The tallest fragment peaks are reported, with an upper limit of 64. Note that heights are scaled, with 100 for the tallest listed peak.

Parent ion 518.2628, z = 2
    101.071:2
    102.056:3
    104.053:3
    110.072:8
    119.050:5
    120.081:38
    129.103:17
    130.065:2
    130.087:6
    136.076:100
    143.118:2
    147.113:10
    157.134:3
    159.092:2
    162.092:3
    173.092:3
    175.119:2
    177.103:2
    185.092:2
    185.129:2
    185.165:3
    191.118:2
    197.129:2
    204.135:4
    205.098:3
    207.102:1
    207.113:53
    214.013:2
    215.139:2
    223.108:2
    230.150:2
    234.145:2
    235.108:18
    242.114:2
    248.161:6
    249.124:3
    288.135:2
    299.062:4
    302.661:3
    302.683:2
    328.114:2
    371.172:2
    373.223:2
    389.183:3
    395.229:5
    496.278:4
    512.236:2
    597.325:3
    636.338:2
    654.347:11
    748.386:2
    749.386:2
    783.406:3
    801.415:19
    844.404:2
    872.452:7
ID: YAFGTTFTK
P(correct): 99%
Intensity explained: 77%; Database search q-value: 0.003; Residues whose order the peaks leave open: none
Ion assignments: 120.081 -> imm F | 129.103 -> y1-H2O | 130.087 -> y1-NH3 | 136.076 -> imm Y | 147.113 -> y1 | 177.103 -> int. FG-CO | 205.098 -> int. FG | 207.113 -> a2 | 230.150 -> y2-H2O | 235.108 -> b2 | 248.161 -> y2 | 249.124 -> int. TF | 395.229 -> y3 | 496.278 -> y4 | 597.325 -> y5 | 636.338 -> y6-H2O | 654.347 -> y6 | 783.406 -> y7-H2O | 801.415 -> y7 | 872.452 -> y8

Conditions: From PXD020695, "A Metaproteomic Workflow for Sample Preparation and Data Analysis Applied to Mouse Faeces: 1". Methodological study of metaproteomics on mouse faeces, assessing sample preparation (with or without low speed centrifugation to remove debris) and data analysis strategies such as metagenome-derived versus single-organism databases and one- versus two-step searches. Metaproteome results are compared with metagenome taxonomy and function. Faecal microbial cells extracted in phosphate/Tween buffer, SDS lysis with bead beating, acetone/methanol precipitation, LysC/trypsin digestion, C18 StageTips; EASY-nLC 1200 with 20 cm C18 column, 113 min gradient, Q Exactive HF top-12 DDA with HCD. Conditions of this sample: organism: mouse gut metagenome; material: faeces. Proteolysis was carried out with trypsin. Run on Q Exactive HF, fragmented with HCD.